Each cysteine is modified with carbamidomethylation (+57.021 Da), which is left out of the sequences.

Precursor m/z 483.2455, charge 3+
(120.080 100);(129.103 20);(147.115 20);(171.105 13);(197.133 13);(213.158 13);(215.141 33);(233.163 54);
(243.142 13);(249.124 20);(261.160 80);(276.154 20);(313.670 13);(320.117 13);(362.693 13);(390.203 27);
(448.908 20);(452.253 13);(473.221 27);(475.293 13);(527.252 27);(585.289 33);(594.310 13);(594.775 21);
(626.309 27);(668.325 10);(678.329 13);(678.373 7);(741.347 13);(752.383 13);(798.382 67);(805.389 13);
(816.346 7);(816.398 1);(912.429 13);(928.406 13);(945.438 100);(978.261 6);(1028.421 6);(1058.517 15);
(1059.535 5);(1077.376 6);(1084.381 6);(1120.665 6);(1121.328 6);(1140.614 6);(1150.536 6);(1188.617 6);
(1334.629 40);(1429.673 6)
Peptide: LFEIFGDVNHEK 0.99
Mass error: +0.2 ppm
Bonds covered: 10 of 11
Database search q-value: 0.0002
Measured neutral mass: 1446.715 Da
Order not shown by the fragments: N9-H10
Assignments:
- 120.080: F immonium
- 129.103: y1-H2O
- 147.115: y1
- 233.163: a2
- 261.160: b2
- 276.154: y2
- 313.670: y5 2+
- 390.203: b3
- 473.221: y8 2+
- 527.252: y4
- 585.289: y10-H2O 2+
- 741.347: y6
- 798.382: y7
- 928.406: y8-NH3
- 945.438: y8
- 1058.517: y9
- 1334.629: y11

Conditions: Sample details: organism: Schwanniomyces etchellsii; strain: CECT 11406; material: yeast cells. The digesting enzyme was trypsin. Instrument used: TripleTOF 6600+.